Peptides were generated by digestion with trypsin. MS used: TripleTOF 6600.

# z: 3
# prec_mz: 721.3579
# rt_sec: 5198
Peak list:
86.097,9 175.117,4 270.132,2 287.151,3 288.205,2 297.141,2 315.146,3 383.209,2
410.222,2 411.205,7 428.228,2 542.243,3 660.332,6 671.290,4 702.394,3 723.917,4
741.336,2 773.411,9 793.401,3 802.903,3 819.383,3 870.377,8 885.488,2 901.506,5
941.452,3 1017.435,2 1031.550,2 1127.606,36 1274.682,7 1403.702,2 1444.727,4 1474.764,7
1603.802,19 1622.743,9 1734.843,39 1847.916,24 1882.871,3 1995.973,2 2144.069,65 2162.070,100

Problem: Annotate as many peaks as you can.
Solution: 175.117 is y1; 288.205 is y2; 660.332 is y5; 773.411 is y6; 901.506 is y7; 1127.606 is y9; 1274.682 is y10; 1403.702 is y11; 1474.764 is y12; 1603.802 is y13; 1734.843 is y14; 1847.916 is y15; 315.146 is b2; 428.228 is b3; 793.401 is y13-H2O++; 410.222 is b3-H2O; 411.205 is b3-NH3; 542.243 is b4-NH3; 671.290 is b5-NH3; 741.336 is b6-H2O; 870.377 is b7-H2O; 1017.435 is b8-H2O; 287.151 is a2; 2162.070 is parent; 86.097 is immonium L/I

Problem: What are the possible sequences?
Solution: QWIMEAEFPEKLNEEIR [99%]

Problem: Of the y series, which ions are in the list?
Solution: y1, y2, y5, y6, y7, y9, y10, y11, y12, y13, y14 and y15.